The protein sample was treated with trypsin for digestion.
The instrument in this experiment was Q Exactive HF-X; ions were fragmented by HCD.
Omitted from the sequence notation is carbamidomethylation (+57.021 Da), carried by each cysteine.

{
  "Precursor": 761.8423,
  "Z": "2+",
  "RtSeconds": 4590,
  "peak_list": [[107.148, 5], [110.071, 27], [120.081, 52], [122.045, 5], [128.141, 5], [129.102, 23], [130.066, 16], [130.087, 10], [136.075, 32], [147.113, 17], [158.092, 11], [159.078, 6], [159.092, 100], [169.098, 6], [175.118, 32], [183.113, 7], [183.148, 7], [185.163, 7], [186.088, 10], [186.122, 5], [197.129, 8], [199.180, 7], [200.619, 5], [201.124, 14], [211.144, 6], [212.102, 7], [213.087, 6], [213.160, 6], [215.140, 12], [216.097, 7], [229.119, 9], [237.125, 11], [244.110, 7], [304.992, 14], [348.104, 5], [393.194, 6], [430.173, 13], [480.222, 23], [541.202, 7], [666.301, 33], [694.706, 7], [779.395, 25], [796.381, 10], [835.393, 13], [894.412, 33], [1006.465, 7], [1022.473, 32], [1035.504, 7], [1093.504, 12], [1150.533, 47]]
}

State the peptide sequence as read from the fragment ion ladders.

In neutral form, the 2+ precursor at m/z 761.8423 has a mass of 1521.670 Da.

y series, C-terminal residue first, counted from water plus a proton (19.018):
y1 175.118: +156.100 = R
y3 393.194: +218.076 = a gap that may be A + M(+15.99), or M + S (this step gives no order)
y4 480.222: +87.028 = S
y5 666.301: +186.079 = W
y6 779.395: +113.094 = L/I
y7 894.412: +115.017 = D
y8 1022.473: +128.061 = Q
y9 1093.504: +71.031 = A
y10 1150.533: +57.029 = G
MH+ exceeds the last y ion by 372.14, corresponding to maybe W + W

The steps fix [372.14 Da]GAQDLWS[218.076 Da]R, where a mass stands for residues that they leave open. L = Leu or Ile.

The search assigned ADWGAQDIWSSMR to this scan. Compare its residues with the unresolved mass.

- ADW: calculated 372.143, observed 372.14
- SM: calculated 218.073, observed 218.076
Calculated mass 1521.667 Da; observed 1521.670 Da.

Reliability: secure, 99%
Interpreted peaks: 158.092: y1-NH3 | 159.078: a2 | 159.092: Imm-W | 175.118: y1 | 201.124: internal DI-CO | 229.119: internal DI | 244.110: internal WG | 393.194: y3 | 430.173: b4 | 480.222: y4 | 666.301: y5 | 779.395: y6 | 894.412: y7 | 1022.473: y8 | 1093.504: y9 | 1150.533: y10